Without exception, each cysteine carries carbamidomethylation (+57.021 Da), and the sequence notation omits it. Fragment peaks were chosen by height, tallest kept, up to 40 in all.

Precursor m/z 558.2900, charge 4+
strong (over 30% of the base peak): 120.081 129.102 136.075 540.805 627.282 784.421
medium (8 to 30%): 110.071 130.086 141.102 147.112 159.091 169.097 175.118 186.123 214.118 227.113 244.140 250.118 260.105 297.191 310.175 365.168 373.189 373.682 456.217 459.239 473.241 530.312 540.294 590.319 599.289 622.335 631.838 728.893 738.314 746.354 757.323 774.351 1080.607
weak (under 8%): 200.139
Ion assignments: 147.112 y1, 310.175 y2, 473.241 y3, 784.421 y6, 1080.607 y9, 540.805 y9 2+, 622.335 y10 2+, 728.893 y12 2+, 244.140 b2, 456.217 b4, 627.282 b6, 774.351 b7, 129.102 y1-H2O, 130.086 y1-NH3, 227.113 b2-NH3, 757.323 b7-NH3, 599.289 a6, 746.354 a7, 141.102 internal PA-CO, 169.097 internal PA, 186.123 internal VN-CO, 200.139 internal AK, 214.118 internal VN, 297.191 internal PAK, 120.081 F immonium, 136.075 Y immonium
Proposed peptide: SRPDNGFVNYPAKPTLYYK 0.99
Mods: none
Calculated mass: 2229.1219 Da
Error: +4.0 ppm
From protein: Beta-2-glycoprotein 1 (APOH, P02749)
Residues: 209-227
Species: Homo sapiens

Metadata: In terms of species, the sample is from Homo sapiens. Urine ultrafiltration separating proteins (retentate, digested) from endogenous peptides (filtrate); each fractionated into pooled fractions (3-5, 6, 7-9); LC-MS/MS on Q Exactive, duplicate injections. Sample details: material: urine; clinical group: healthy; extract: protein fraction (ultrafiltration retentate, digested); fraction: fraction 7-9; method: LC-MS/MS, Q Exactive. Ion dissociation was performed by HCD.